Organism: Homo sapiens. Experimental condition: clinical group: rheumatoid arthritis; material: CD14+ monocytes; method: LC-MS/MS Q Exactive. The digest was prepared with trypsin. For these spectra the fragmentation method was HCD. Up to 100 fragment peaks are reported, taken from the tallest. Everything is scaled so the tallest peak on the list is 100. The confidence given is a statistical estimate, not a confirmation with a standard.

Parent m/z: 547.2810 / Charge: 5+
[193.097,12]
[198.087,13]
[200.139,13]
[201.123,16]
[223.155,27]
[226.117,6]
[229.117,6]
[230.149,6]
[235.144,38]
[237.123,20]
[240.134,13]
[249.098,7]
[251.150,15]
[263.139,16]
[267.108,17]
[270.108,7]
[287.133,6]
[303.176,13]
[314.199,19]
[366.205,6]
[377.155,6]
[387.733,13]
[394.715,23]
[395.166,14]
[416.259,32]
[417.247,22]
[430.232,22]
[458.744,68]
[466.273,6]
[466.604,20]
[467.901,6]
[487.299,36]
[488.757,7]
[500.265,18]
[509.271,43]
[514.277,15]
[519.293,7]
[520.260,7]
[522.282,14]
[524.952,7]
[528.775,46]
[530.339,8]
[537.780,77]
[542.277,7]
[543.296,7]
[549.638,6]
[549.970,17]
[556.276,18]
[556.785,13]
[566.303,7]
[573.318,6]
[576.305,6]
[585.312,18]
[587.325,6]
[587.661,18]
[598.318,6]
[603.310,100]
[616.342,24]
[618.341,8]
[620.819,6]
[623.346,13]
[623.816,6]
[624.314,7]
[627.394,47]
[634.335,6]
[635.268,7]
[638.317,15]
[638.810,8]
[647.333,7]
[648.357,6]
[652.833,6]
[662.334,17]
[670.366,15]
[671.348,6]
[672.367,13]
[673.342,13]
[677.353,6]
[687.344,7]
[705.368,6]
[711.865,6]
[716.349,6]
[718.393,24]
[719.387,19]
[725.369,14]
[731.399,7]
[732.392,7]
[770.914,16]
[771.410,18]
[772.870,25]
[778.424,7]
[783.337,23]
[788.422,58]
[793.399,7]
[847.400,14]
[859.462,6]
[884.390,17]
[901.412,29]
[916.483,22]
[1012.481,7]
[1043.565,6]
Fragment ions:
  417.247 y(3)+ +LER
  603.310 y(5)+ +GE
  731.399 y(6)+ +K
  366.205 y(6)++
  788.422 y(7)+ +G
  394.715 y(7)++
  859.462 y(8)+ +A
  430.232 y(8)++
  916.483 y(9)+ +G
  458.744 y(9)++
  509.271 y(10)++ +T
  537.780 y(11)++ +G
  783.337 b(7)+
  884.390 b(8)+ +T
  1012.481 b(9)+ +K
  556.276 b(10)++ +V
  687.344 b(12)++ +YV
  772.870 b(14)++ +GN
  287.133 y(2)-NH3+
  500.265 y(10)-H2O++
  528.775 y(11)-H2O++
  585.312 y(12)-H2O++
  671.348 y(14)-NH3++
  193.097 a(2)+
  230.149 internal TK
  235.144 internal VY-CO
  263.139 internal VY
Ranked matches:
1. YGRYGGETKVYVGNLGTGAGKGELER with an M+1 precursor [very likely]
Mods: none; Formula: C119H187N35O39; Calculated monoisotopic mass: 2730.3725 Da; Explained intensity: 44%; Cleavages seen: 14 of 25; Protein match: Serine/arginine-rich splicing factor 7 (SRSF7, Q16629); Neutral mass: 2731.369 Da (M+1 peak)